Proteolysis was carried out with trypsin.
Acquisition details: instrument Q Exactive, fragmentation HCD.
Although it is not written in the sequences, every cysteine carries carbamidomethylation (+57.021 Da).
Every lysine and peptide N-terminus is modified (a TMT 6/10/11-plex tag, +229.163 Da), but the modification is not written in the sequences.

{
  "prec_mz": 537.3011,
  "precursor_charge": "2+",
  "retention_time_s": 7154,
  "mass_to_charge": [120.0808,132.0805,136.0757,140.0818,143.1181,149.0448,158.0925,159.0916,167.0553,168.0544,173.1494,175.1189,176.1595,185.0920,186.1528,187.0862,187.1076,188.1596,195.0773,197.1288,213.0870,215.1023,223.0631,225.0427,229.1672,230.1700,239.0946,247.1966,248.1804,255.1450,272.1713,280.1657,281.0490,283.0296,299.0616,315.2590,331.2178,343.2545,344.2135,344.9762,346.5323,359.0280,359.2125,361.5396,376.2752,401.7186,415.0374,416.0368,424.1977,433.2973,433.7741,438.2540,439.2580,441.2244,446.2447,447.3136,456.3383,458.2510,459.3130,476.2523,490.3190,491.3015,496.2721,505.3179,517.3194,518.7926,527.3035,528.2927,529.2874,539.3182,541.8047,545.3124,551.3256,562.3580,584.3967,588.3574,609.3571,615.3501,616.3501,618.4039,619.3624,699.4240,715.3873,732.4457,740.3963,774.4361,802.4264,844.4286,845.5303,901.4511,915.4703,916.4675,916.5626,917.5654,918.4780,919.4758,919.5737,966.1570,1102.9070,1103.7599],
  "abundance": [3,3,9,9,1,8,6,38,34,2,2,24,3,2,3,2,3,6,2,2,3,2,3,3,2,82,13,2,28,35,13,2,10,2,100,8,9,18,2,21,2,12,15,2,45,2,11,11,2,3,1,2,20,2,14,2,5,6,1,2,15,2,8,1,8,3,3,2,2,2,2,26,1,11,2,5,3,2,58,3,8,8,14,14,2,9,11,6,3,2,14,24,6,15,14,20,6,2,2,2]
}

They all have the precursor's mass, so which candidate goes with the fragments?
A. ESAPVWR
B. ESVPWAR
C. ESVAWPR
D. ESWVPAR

Pick C, ESVAWPR. b and y ions matched: 4 for A, 6 for B, 10 for C and 4 for D.

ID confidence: high
Peaks accounted for: 158.09 y1-NH3; 159.09 immonium W; 175.12 y1; 230.17 whole tag; 255.15 y2-NH3; 272.17 y2; 331.22 a1; 359.21 b1; 441.22 y3-NH3; 446.24 b2; 458.25 y3; 517.32 a3; 527.30 b3-H2O; 528.29 parent-H2O²⁺; 529.29 y4; 545.31 b3; 588.36 a4; 616.35 b4; 715.39 y6; 774.44 a5; 802.43 b5